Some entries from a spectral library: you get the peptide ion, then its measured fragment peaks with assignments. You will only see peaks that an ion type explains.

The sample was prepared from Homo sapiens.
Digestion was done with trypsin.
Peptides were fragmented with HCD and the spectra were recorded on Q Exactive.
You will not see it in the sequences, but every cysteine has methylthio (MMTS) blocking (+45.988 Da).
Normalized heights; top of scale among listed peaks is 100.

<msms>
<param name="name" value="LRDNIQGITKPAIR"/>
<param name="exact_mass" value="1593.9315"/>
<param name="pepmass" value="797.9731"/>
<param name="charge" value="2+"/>
<masses>169.097 175.119 230.149 253.166 270.193 288.201 385.219 439.266 456.294 482.233 584.386 789.460 855.543 983.598 1139.646 1210.719 1325.750</masses>
<heights>12 100 11 69 18 12 25 14 25 18 19 86 23 41 51 19 51</heights>
<label>"internal PA" "y1" "internal TK" "b2-NH3" "b2" "y2" "b3" "y4-NH3" "y4" "b4-NH3" "y5" "p-NH3 2+" "y8" "y9" "b10" "y11" "y12"</label>
</msms>
Confidence in the match: firm, 99%

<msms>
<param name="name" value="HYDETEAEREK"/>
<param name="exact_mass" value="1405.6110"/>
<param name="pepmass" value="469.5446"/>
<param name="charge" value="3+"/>
<masses>102.056 110.072 129.102 130.086 136.076 147.113 251.103 258.144 273.134 279.098 301.128 316.671 398.143 408.141 416.156 432.255 517.199 543.289 545.203 561.300 614.323 615.307 628.236 632.336 743.365 761.376 775.288</masses>
<heights>64 100 46 13 25 15 4 5 26 5 30 6 26 4 35 14 6 6 20 6 4 13 16 52 13 11 4</heights>
<label>"immonium E" "immonium H" "y1-H2O" "y1-NH3" "immonium Y" "y1" "internal YD-CO" "y2-H2O" "a2" "internal YD" "b2" "y5 2+" "b3-H2O" "internal YDE" "b3" "y3" "a4" "y4-H2O" "b4" "y4" "y5-H2O" "y5-NH3" "b5-H2O" "y5" "y6-H2O" "y6" "b6"</label>
</msms>
Confidence in the match: firm, 99%